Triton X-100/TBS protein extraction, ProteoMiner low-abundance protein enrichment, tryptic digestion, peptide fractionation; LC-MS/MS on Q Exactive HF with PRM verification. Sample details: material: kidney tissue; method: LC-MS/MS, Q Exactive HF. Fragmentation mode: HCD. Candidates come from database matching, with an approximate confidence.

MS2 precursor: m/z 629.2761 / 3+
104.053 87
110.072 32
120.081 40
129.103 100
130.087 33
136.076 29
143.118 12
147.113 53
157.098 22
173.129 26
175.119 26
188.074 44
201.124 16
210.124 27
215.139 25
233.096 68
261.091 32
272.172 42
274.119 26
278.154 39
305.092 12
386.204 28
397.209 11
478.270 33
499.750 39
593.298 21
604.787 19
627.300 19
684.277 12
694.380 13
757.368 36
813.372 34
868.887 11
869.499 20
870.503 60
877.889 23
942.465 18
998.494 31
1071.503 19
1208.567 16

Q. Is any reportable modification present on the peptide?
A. Yes. Mods: carbamidomethylation on C4 and deamidation on N12.

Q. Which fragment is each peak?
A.
y1-H2O+ 129.103
Imm-M 104.053
a2+ 233.096
y1+ 147.113
Imm-F 120.081
y2+ 278.154
y14++ 813.372
y4+ 478.270
y1-NH3+ 130.087
Imm-H 110.072
b2+ 261.091
SI-CO internal 173.129
y15++ 877.889
y5+ 593.298
y9+ 1071.503
y10++ 604.787
y8+ 942.465
y10+ 1208.567
SI internal 201.124
SC[+57.0215]G internal 305.092
y15-H2O++ 868.887

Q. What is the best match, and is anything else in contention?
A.
  MESC[+57.0215]GIHETTFN[+0.9840]SIMK (confidence 99%)

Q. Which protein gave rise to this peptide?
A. Actin, cytoplasmic 2 (ACTG1, P63261), residues 269 to 284 (other genes whose proteins hold it: 5).

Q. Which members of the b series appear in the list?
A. b2.